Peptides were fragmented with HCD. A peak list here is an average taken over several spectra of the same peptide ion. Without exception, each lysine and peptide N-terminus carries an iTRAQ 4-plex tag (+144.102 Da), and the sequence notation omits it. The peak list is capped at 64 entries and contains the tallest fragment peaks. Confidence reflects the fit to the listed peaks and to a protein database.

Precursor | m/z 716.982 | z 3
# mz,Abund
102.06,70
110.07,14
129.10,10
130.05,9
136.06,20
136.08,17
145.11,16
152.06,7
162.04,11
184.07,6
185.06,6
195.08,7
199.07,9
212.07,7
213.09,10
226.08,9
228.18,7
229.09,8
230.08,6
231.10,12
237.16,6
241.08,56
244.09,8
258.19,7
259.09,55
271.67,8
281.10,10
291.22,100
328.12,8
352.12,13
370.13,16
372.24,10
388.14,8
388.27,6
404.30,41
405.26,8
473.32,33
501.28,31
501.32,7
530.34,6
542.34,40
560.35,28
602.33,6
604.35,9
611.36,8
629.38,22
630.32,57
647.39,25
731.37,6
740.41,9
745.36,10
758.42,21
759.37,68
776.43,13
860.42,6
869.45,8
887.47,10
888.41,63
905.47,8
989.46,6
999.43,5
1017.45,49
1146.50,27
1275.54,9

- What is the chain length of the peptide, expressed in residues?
  A total of 15 residues.

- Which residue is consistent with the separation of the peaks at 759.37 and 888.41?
  The step is 129.04; glutamate (E) has residue mass 129.04 and matches it.

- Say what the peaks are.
  y1 291.22
y2 404.30
y5 745.36
b1 258.19
b2 372.24
b3 501.28
b4 630.32
b5 759.37
b6 888.41
b7 1017.45
b8 1146.50
b9 1275.54
y3-H3PO4 473.32
y3-H3PO4++ 237.16
y4-H3PO4 560.35
y5-H3PO4 647.39
y6-H3PO4 776.43
y7-H3PO4 905.47
b7-H2O 999.43
a4 602.33
a5 731.37
a6 860.42
a7 989.46
internal NE-H2O 226.08
internal EE-CO 231.10
internal EE-H2O 241.08
internal NE 244.09
internal EE 259.09
internal EEE-H2O 370.13
internal EEE 388.14
imm. E 102.06
whole tag 145.11

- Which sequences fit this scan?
  INEEEEEEEESSS(ph)LK
Assignment confidence: probable

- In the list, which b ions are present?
  b1, b2, b3, b4, b5, b6, b7, b8 and b9.